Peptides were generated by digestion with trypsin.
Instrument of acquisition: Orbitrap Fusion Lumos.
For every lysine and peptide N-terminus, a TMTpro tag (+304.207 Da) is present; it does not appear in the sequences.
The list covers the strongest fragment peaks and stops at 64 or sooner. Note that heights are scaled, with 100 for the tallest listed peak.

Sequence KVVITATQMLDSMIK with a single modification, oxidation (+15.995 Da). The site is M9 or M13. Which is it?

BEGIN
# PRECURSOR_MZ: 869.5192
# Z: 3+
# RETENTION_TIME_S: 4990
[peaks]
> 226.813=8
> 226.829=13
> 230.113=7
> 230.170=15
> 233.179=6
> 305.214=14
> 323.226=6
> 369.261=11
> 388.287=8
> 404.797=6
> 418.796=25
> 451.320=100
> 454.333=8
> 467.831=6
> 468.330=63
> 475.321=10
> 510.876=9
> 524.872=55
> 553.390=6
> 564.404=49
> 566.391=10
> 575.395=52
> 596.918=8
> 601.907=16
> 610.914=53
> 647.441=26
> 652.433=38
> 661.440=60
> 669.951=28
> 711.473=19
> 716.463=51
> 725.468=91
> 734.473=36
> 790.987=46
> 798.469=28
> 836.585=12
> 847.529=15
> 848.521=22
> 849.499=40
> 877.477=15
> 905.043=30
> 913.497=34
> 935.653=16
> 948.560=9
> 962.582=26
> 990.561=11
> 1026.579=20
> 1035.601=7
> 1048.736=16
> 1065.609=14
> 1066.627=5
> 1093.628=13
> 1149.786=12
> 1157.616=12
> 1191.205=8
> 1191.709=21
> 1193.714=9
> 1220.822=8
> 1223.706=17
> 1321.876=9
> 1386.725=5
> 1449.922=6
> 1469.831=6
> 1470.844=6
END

M13 fits b9^2 at 790.987, b11^2 at 905.043 and y5 at 913.497; the alternative, M9, fails to. KVVITATQMLDSM[+15.9949]IK, modified at M13.

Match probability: 0.99
Matched peaks:
m/z 451.320: y1
m/z 725.468: b8^2
m/z 468.330: b3^2
m/z 661.440: b7^2
m/z 524.872: b4^2
m/z 610.914: b6^2
m/z 575.395: b5^2
m/z 716.463: b8-18^2
m/z 564.404: y2
m/z 790.987: b9^2
m/z 849.499: y5-64
m/z 652.433: b7-18^2
m/z 734.473: y4-64
m/z 913.497: y5
m/z 905.043: b11^2
m/z 798.469: y4
m/z 962.582: y6-64
m/z 647.441: y3-64
m/z 418.796: b2^2
m/z 1026.579: y6
m/z 601.907: b6-18^2
m/z 935.653: b3
m/z 1048.736: b4
m/z 847.529: b10^2
m/z 877.477: y13-17^2
m/z 305.214: intact tag
m/z 1093.628: y7-64
m/z 1157.616: y7
m/z 836.585: b2
m/z 1149.786: b5
m/z 369.261: b1^2
m/z 566.391: b5-18^2
m/z 1321.876: b7
m/z 948.560: b12^2
m/z 1220.822: b6
m/z 230.113: int(TQ)
m/z 1449.922: b8
m/z 1386.725: y9